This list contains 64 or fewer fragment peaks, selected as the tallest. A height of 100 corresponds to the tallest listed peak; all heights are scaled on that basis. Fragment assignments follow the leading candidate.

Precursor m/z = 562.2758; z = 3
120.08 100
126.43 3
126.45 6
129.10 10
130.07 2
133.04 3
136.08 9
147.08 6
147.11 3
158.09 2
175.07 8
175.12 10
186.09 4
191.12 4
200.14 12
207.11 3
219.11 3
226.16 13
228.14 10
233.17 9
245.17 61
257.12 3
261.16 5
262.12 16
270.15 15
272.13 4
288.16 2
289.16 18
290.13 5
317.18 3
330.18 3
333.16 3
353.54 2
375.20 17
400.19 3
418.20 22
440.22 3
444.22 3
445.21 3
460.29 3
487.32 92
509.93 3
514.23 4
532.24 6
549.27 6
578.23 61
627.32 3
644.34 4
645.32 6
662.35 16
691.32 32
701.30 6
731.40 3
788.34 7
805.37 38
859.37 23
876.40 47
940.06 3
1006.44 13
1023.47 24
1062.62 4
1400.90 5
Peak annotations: 175.12 [y1+], 289.16 [y2+], 418.20 [y3+], 578.23 [y4+], 691.32 [y5+], 805.37 [y6+], 876.40 [y7+], 1023.47 [y8+], 175.07 [b2+], 288.16 [b3+], 549.27 [b5+], 662.35 [b6+], 158.09 [y1-NH3+], 272.13 [y2-NH3+], 400.19 [y3-H2O+], 788.34 [y6-NH3+], 859.37 [y7-NH3+], 1006.44 [y8-NH3+], 270.15 [b3-H2O+], 532.24 [b5-NH3+], 644.34 [b6-H2O+], 645.32 [b6-NH3+], 147.08 [a2+], 186.09 [internal AN], 191.12 [internal FA-CO], 200.14 [internal NI-CO], 219.11 [internal FA], 228.14 [internal NI], 262.12 [internal FN], 333.16 [internal FAN], 375.20 [internal LFN], 133.04 [imm(C(cam))]
Proposed peptide: SSLFNIFANLC(cam)ENR - 99%
Chemical formula: C73H113N21O23S
Matched intensity: 54%
Bond coverage: 11 of 13
Source protein: HECT-type E3 ubiquitin transferase (SMACR_06263, A0A8S8ZDN5)
Position in protein: 3073-3086
Protein's organism: Sordaria macrospora
Residues the ladder does not order: F4-N5

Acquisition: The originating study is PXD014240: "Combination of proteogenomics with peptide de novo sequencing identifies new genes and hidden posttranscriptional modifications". Derived from Sordaria macrospora. The digest was prepared with trypsin.